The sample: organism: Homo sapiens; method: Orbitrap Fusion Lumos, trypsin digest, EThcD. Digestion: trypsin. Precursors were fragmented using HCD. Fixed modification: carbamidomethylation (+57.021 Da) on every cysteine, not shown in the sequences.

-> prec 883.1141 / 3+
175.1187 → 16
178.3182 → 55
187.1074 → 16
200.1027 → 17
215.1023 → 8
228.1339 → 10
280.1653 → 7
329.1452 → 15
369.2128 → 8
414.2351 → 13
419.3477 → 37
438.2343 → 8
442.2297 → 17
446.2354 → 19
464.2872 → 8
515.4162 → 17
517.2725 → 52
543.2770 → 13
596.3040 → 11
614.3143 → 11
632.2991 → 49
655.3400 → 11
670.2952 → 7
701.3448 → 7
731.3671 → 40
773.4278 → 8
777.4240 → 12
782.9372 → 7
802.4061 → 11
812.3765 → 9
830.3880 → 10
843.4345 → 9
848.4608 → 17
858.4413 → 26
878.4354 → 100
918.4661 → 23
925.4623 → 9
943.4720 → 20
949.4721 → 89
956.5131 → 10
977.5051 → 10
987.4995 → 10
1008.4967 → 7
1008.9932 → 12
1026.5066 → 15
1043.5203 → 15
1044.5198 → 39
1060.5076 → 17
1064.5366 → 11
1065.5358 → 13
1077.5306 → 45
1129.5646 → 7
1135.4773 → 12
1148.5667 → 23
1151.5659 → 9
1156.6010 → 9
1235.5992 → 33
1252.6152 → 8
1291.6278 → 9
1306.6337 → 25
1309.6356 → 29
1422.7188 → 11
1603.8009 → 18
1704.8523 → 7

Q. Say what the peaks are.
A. y1 175.1187 | y4 446.2354 | y5 517.2725 | y6 632.2991 | y7 731.3671 | y8 878.4354 | y9 949.4721 | y10 1077.5306 | y11 1148.5667 | y12 1235.5992 | y13 1306.6337 | y16 1603.8009 | y16(2+) 802.4061 | y17 1704.8523 | b2 215.1023 | b4 329.1452 | b5 442.2297 | b6 543.2770 | b7 614.3143 | b8 701.3448 | b9 830.3880 | b10 943.4720 | b11 1044.5198 | y10-17 1060.5076 | y20-18(2+) 1008.4967 | y20-17(2+) 1008.9932 | b7-18 596.3040 | b9-18 812.3765 | b10-18 925.4623 | b11-18 1026.5066 | a2 187.1074 | a5 414.2351 | int AQ 200.1027 | int GGL 228.1339 | int PSLA 369.2128

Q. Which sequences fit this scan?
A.
- DVGGLTASEITPSLASAQAFVDAGVDR (0.99)

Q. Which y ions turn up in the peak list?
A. y1, y4, y5, y6, y7, y8, y9, y10, y11, y12, y13, y16 and y17.

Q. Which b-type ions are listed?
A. b2, b4, b5, b6, b7, b8, b9, b10 and b11.

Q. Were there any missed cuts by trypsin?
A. Zero missed sites.

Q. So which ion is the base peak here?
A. Assignment for m/z 878.4354: y8, i.e. the last 8 residues (FVDAGVDR), charge 1+.